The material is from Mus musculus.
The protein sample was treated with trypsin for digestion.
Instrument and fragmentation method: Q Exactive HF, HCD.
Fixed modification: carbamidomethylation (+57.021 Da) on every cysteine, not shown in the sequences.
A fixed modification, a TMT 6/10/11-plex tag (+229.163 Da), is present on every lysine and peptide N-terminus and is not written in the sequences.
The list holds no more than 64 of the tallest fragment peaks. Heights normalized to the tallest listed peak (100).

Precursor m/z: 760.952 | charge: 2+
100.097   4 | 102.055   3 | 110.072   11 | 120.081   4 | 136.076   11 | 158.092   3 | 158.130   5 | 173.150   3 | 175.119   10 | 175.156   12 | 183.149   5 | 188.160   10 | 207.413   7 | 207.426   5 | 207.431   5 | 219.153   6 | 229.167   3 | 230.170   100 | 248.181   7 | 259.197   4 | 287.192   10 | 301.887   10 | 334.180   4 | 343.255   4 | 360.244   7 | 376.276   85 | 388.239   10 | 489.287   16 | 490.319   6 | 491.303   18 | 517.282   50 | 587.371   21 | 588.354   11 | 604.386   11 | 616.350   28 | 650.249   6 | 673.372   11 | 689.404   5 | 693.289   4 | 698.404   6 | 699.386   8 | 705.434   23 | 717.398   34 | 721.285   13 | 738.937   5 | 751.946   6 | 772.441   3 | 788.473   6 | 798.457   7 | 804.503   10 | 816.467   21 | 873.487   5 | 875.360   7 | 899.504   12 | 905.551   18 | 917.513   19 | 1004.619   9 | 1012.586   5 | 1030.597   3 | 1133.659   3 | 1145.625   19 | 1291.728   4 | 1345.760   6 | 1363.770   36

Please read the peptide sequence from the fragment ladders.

The precursor is at m/z 760.952, its charge is 2+, and its neutral mass is 1519.889 Da.

Stepping through the y ions from the C-terminus, beginning from water plus a proton (19.018):
y1 376.276: +357.258 = K(+229.16)
y2 491.303: +115.027 = D
y3 604.386: +113.083 = L/I
y4 705.434: +101.048 = T
y5 804.503: +99.069 = V
y6 905.551: +101.048 = T
y7 1004.619: +99.068 = V
y8 1133.659: +129.040 = E
From the last y ion to the whole peptide (MH+): 387.24 = possibly A + S, or G + T, after taking off the terminal +229.16 (order not shown)

b series, read from the N-terminus, starting from a proton (1.007):
b1 287.192: +286.185 = G with the terminal +229.16
b2 388.239: +101.047 = T
b3 517.282: +129.043 = E
b4 616.350: +99.068 = V
b5 717.398: +101.048 = T
b6 816.467: +99.069 = V
b7 917.513: +101.046 = T
b8 1030.597: +113.084 = L/I
b9 1145.625: +115.028 = D
(MH+ - H2O) less the final b ion: 357.26 = K(+229.16)

The spectrum matches GTEVTVTIDK, whose calculated mass is 1519.886 Da. Telling L from I takes more than these masses.

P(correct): 99%
What each peak is:
230.170: tag ion
376.276: y1
517.282: b3
717.398: b5
616.350: b4
705.434: y4
816.467: b6
917.513: b7
1145.625: b9
905.551: y6
491.303: y2
489.287: a3
899.504: b7-H2O
588.354: a4
604.386: y3
287.192: b1
804.503: y5
388.239: b2
1004.619: y7
699.386: b5-H2O
360.244: a2
798.457: b6-H2O
788.473: a6
751.946: prec-H2O^2+
689.404: a5
1012.586: b8-H2O
259.197: a1
1133.659: y8
1030.597: b8
102.055: imm. E